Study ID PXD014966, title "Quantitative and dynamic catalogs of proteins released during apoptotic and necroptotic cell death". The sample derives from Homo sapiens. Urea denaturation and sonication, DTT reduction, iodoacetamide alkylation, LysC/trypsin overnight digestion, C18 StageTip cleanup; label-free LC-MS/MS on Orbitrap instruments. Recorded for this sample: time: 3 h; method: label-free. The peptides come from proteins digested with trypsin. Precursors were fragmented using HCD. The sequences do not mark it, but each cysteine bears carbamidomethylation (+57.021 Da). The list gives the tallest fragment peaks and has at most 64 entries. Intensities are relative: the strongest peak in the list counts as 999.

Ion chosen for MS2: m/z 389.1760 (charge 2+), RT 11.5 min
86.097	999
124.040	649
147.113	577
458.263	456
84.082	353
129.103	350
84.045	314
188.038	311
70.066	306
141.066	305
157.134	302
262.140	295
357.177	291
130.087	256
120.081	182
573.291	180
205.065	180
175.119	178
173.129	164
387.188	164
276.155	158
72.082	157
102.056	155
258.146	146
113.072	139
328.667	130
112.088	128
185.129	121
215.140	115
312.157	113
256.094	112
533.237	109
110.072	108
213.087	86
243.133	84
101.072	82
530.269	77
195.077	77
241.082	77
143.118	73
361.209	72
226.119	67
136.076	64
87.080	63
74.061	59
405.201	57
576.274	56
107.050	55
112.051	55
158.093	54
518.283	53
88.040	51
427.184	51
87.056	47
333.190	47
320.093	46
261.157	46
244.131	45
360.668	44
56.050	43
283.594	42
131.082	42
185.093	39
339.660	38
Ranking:
- GM(ox)DPVDK, very high, 99%
Calculated monoisotopic mass: 776.3375 Da | Error: -0.0 ppm | Backbone bonds with an ion: 6 of 6 | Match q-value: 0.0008 | Precursor neutral mass: 776.337 Da | Order taken from the database: none
Fragment ions:
147.113 → y1
458.263 → y4
84.082 → Imm-K-NH3
129.103 → y1-H2O
70.066 → Imm-P
141.066 → b2-CH4SO
262.140 → y2
357.177 → precursor-CH4SO++
130.087 → y1-NH3
573.291 → y5
205.065 → b2
72.082 → Imm-V
328.667 → y6-CH4SO++
312.157 → int. DPV
256.094 → b3-CH4SO
361.209 → y3
88.040 → Imm-D
427.184 → int. DPVD
320.093 → b3
244.131 → y2-H2O
360.668 → y6++